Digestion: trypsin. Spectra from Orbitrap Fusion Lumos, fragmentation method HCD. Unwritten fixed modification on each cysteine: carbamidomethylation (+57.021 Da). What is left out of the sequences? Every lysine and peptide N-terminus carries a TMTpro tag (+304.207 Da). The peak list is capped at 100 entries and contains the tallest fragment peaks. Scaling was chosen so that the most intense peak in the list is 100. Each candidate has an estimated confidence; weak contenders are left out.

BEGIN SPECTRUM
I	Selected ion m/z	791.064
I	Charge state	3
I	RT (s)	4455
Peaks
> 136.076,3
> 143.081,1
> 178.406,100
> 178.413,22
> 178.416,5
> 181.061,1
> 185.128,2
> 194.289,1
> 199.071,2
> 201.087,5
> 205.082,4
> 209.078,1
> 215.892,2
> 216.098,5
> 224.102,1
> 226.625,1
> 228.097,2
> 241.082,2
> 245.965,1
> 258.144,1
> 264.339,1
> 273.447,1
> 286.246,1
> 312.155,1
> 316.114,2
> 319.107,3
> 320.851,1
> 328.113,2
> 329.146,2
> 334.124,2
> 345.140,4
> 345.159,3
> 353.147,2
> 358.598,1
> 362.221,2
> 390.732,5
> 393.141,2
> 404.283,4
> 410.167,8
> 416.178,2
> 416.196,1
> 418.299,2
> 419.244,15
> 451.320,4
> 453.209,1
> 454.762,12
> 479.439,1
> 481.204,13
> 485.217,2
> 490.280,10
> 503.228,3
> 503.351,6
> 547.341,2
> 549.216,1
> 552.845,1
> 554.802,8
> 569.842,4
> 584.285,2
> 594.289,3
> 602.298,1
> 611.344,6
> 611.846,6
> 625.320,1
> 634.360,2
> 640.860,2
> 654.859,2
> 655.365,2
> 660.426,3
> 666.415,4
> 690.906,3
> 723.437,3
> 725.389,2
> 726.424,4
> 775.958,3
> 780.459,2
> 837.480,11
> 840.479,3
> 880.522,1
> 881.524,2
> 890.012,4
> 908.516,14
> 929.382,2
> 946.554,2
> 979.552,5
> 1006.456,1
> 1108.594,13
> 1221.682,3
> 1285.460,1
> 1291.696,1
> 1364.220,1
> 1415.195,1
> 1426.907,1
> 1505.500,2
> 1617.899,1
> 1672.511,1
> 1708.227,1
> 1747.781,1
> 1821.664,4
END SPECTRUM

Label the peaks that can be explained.
y2 at 205.082 | y3 at 334.124 | y5 at 549.216 | b1 at 404.283 | b2 at 503.351 | b3 at 666.415 | b4 at 723.437 | b5 at 780.459 | b6 at 837.480 | b7 at 908.516 | b8 at 979.552 | b9 at 1108.594 | b10 at 1221.682 | y3-H2O at 316.114 | a7 at 880.522 | imm Y at 136.076

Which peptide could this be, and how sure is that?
{"VVYGGGAAEISCALAVSQEAD": 0.99}

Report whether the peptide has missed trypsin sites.
Count: 0.

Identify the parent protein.
T-complex protein 1 subunit epsilon (CCT5, P48643), residues 418 to 438.

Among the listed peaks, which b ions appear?
b1, b2, b3, b4, b5, b6, b7, b8, b9 and b10.